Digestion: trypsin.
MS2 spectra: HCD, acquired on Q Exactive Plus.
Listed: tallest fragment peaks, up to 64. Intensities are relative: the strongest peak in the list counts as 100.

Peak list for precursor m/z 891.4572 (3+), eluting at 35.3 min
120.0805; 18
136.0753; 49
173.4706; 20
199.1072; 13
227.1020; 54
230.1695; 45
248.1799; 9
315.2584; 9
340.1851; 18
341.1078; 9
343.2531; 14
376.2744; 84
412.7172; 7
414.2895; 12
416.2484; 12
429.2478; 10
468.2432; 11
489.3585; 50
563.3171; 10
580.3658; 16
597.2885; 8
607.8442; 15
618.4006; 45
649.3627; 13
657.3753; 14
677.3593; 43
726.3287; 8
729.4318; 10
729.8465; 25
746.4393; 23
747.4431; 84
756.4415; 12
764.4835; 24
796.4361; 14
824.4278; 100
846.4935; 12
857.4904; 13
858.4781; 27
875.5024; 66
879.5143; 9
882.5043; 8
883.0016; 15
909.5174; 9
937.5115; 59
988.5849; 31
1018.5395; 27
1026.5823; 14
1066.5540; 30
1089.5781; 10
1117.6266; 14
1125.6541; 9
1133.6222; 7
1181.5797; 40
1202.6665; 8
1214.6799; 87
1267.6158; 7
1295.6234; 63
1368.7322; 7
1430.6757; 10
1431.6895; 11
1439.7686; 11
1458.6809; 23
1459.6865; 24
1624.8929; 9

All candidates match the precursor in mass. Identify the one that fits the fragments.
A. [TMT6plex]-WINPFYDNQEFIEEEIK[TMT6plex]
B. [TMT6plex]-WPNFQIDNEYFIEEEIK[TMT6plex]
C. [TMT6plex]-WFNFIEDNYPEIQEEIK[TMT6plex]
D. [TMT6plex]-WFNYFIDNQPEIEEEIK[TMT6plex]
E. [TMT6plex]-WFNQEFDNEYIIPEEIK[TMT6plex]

Choice C, [TMT6plex]-WFNFIEDNYPEIQEEIK[TMT6plex].

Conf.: firm
Peak assignments: 120.0805: immonium F, 136.0753: immonium Y, 199.1072: internal PE-CO, 227.1020: internal PE, 230.1695: whole tag, 340.1851: internal PEI, 376.2744: y1+, 416.2484: b1+, 429.2478: y5-H2O++, 468.2432: internal PEIQ, 489.3585: y2+, 563.3171: b2+, 597.2885: internal PEIQE, 607.8442: y8++, 618.4006: y3+, 649.3627: a3+, 677.3593: b3+, 726.3287: internal PEIQEE, 729.4318: y4-H2O+, 747.4431: y4+, 796.4361: a4+, 824.4278: b4+, 857.4904: y5-H2O+, 858.4781: y5-NH3+, 875.5024: y5+, 909.5174: a5+, 937.5115: b5+, 988.5849: y6+, 1066.5540: b6+, 1117.6266: y7+, 1181.5797: b7+, 1214.6799: y8+, 1295.6234: b8+, 1458.6809: b9+, 1459.6865: b9+ isotope
Likely co-fragmented peptide: [TMT6plex]-IANEVFDALGFK[TMT6plex] (2+, m/z 891.51): 414.2895: b2+, 580.3658: y3+, 657.3753: b4+, 756.4415: b5+, 764.4835: y5+, 879.5143: y6+, 1018.5395: b7+, 1026.5823: y7+, 1089.5781: b8+, 1125.6541: y8+, 1202.6665: b9+, 1368.7322: y10+, 1439.7686: y11+